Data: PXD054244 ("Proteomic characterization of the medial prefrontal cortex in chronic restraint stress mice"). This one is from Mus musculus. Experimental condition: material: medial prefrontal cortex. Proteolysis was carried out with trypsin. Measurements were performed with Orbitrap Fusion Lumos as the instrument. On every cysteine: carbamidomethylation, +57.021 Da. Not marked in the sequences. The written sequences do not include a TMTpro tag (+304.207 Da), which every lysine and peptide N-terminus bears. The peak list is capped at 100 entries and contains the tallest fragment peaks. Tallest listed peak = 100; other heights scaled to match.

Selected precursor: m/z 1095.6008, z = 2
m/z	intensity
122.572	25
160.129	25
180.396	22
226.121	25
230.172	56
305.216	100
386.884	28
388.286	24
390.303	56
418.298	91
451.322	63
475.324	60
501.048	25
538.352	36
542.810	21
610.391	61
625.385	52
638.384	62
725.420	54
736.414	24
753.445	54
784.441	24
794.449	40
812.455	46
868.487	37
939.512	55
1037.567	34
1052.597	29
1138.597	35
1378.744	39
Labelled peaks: 305.216 [intact tag], 418.298 [b1], 451.322 [y1], 638.384 [b3], 610.391 [a3], 475.324 [b2], 390.303 [a1], 939.512 [y6], 753.445 [y4], 725.420 [b4], 625.385 [y3], 812.455 [b5], 794.449 [b5-H2O], 1378.744 [y10], 868.487 [y5], 538.352 [y2], 1138.597 [b8], 1037.567 [b7], 1052.597 [y7], 226.121 [internal PQ], 736.414 [y4-NH3]
First choice: IGYSSPQTLADQSSK
Match confidence: very strong, 99%
Modified residues: only the fixed ones
Monoisotopic mass: 2189.1825 Da
Mass error: +2.1 ppm
Matched intensity: 81%
Cleavages seen: 13 of 14
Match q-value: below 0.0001
Source protein: Fatty acid CoA ligase Acsl3 (Acsl3, Q9CZW4)
Taxon: Mus musculus